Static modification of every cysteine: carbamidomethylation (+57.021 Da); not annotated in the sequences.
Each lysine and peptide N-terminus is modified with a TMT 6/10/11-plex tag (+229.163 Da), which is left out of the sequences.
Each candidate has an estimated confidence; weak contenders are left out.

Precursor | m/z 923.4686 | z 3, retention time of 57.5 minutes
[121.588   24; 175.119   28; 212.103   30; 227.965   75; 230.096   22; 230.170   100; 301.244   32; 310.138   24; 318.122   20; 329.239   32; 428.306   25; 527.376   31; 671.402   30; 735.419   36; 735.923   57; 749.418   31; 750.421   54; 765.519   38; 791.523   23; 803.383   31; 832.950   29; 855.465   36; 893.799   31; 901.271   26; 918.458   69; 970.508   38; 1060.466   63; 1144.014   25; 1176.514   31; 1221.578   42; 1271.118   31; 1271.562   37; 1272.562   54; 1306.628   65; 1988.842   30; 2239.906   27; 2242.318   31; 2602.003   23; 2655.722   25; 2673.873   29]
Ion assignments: 175.119 (y1), 803.383 (y7), 1060.466 (y9), 1271.562 (y11), 329.239 (b1), 428.306 (b2), 527.376 (b3), 749.418 (b11^2), 318.122 (y2-NH3), 765.519 (b5-NH3), 301.244 (a1), 230.170 (tag ion), 1272.562 (y11 isotope)
Proposed sequence: VVVVRPETVCEPNPCGPNSICR
Reliability: 90%
Modifications: only the fixed ones; Molecular formula: C113[13C]4H195N34[15N]O36S3; Precursor mass error: +2.5 ppm; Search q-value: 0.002; Source protein: Dumpy, isoform Q (dpy, M9PB30); Position in protein: 9686-9707; Species: Drosophila melanogaster; Residues the ladder does not order: V4-E11, P12-N13, P14-C15, G16-C21

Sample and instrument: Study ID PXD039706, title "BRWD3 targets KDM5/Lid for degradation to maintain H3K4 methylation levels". organism=Drosophila melanogaster. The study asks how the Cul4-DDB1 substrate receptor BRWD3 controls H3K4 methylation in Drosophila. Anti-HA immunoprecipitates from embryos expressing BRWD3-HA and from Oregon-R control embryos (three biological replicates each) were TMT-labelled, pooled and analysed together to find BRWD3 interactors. Sample details: material: embryos; time: 18-24 h after egg laying; extract: anti-HA immunoprecipitation; mixed conditions: BRWD3-HA IP and Oregon-R control IP, 3 replicates each. Protease for the digest: trypsin. Instrument = Orbitrap Fusion; fragmentation = HCD.